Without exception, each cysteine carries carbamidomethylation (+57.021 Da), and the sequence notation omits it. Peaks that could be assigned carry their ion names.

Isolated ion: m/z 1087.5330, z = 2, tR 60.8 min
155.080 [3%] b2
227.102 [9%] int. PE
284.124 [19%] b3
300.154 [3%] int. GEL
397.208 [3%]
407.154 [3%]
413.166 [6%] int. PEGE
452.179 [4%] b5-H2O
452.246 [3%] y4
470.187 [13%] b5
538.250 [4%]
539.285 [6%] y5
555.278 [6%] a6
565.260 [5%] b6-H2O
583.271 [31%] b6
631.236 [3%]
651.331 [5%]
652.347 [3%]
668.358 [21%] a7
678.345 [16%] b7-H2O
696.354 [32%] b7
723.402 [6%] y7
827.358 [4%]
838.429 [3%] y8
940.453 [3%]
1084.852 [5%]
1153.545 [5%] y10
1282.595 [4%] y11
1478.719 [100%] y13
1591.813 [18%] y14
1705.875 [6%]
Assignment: GPEGELLPVEWEDALSFASK
Reliability: 99%
Other contenders: none
Formula: C99H148N22O33
Theoretical neutral mass: 2173.0579 Da
Backbone bonds with an ion: 11 of 19
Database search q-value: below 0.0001
Species: Nezara viridula
Precursor neutral mass: 2173.051 Da
Stretches of unproven order: G1-P2, G4-E5, P8-V9, W11-E12, A14-L15, F17-K20

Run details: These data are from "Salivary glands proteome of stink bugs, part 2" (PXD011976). Organism(s): Nezara viridula. Conditions of this sample: material: salivary glands; sex and stage: mature female; extract: soluble protein extract, trypsin digest. Digestion: trypsin. The mass spectrometer used for acquisition was Q Exactive Plus.